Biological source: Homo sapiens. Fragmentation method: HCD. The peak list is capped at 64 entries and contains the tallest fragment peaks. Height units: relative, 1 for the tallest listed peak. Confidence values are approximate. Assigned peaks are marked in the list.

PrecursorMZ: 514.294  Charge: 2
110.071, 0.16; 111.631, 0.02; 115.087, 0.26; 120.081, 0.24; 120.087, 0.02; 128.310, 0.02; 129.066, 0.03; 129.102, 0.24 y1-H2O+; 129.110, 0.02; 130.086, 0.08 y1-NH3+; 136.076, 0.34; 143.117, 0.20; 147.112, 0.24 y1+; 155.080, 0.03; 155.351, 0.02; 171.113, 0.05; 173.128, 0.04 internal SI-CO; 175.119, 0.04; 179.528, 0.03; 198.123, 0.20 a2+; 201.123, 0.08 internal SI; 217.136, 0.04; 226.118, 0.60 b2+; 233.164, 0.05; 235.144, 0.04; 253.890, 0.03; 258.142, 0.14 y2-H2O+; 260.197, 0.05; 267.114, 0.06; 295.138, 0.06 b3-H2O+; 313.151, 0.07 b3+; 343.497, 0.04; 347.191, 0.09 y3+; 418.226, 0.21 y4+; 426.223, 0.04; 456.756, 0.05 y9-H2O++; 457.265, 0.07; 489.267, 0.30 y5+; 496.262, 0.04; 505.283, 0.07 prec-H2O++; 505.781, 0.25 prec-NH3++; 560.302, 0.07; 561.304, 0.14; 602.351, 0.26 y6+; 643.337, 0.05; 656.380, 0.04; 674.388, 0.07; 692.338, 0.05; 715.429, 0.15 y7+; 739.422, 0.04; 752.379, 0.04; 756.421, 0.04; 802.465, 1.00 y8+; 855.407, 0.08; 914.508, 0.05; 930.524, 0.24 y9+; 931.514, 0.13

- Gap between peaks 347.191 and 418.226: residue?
  Measured gap 71.035 versus residue mass 71.037: a match to alanine (A).

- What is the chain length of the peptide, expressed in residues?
  10 residues.

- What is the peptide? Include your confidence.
  PQSILAAAEK, 99%

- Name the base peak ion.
  m/z 802.465, ion y8+, the last 8 residues (SILAAAEK), charge 1+.

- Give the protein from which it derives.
  Glutathione S-transferase kappa 1 (GSTK1, Q9Y2Q3), residues 135 to 144.